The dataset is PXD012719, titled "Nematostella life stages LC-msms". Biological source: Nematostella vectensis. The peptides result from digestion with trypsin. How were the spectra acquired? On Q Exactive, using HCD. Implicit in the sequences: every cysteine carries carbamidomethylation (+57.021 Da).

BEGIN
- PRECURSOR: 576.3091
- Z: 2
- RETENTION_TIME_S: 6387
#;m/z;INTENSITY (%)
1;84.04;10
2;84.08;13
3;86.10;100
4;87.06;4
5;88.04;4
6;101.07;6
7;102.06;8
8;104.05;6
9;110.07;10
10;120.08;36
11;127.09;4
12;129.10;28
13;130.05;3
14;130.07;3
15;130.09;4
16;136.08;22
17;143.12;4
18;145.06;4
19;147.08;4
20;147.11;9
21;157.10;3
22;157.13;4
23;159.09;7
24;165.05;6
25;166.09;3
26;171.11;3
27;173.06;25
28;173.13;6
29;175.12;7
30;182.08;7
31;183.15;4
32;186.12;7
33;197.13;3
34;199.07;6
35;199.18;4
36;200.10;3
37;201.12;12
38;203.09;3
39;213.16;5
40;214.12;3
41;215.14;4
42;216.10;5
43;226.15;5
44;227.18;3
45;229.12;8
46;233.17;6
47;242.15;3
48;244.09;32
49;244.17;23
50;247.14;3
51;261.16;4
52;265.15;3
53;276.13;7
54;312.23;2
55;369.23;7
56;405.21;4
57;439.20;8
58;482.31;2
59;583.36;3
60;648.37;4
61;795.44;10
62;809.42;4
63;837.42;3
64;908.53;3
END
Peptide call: DGALFQYLPK, very strong
Mods: none; Intensity explained: 67%; Cleavages seen: 6 of 9; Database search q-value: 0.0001; Protein: F5/8 type C domain-containing protein (NEMVEDRAFT_v1g105476, A7S5M8); Measured neutral mass: 1150.604 Da; Order not shown by the fragments: D1-G2, Q6-L8
Assignments:
147.11	y1
244.17	y2
648.37	y5
795.44	y6
908.53	y7
173.06	b2
244.09	b3
129.10	y1-H2O
130.09	y1-NH3
226.15	y2-H2O
88.04	a1
145.06	a2
216.10	a3
233.17	internal LF-CO
242.15	internal GAL
261.16	internal LF
276.13	internal FQ
405.21	internal QYL
439.20	internal FQY
84.04	imm. Q-NH3
84.08	imm. K-NH3
86.10	imm. L/I
101.07	imm. Q
120.08	imm. F
136.08	imm. Y